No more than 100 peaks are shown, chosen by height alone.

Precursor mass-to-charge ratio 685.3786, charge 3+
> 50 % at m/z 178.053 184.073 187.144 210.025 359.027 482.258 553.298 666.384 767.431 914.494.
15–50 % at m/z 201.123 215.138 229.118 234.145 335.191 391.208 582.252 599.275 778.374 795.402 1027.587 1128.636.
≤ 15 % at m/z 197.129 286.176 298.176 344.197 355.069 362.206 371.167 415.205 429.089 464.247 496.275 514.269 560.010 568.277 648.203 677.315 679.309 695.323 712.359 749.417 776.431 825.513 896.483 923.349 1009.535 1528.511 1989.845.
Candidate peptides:
#1 VENANALTITLFTLAFTSK, 99%
Calculated mass: 2053.1096 Da; Bonds covered: 12 of 18; Observed mass: 2053.114 Da; Order not shown by the fragments: V1-E2, N3-A6, T8-I9, S18-K19
Peaks accounted for:
  187.144 int LT-CO
  197.129 int LT-H2O
  201.123 a2
  215.138 int LT
  229.118 b2
  234.145 y2
  286.176 int ALT
  335.191 y3
  344.197 int TLF-H2O
  362.206 int TLF
  371.167 int NANA
  464.247 y4-H2O
  482.258 y4
  553.298 y5
  582.252 b6-NH3
  599.275 b6
  666.384 y6
  695.323 b7-NH3
  712.359 b7
  749.417 y7-H2O
  767.431 y7
  795.402 b8-H2O
  896.483 y8-H2O
  914.494 y8
  1009.535 b10-H2O
  1027.587 y9
  1128.636 y10

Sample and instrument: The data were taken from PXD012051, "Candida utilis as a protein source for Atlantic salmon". The analysed material came from Salmo salar. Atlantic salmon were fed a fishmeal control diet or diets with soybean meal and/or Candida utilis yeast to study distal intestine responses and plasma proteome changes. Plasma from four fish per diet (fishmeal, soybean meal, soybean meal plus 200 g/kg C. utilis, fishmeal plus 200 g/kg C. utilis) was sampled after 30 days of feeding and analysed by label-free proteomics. Experimental condition: material: blood plasma. The peptides come from proteins digested with trypsin. Mass spectrometer used: Q Exactive.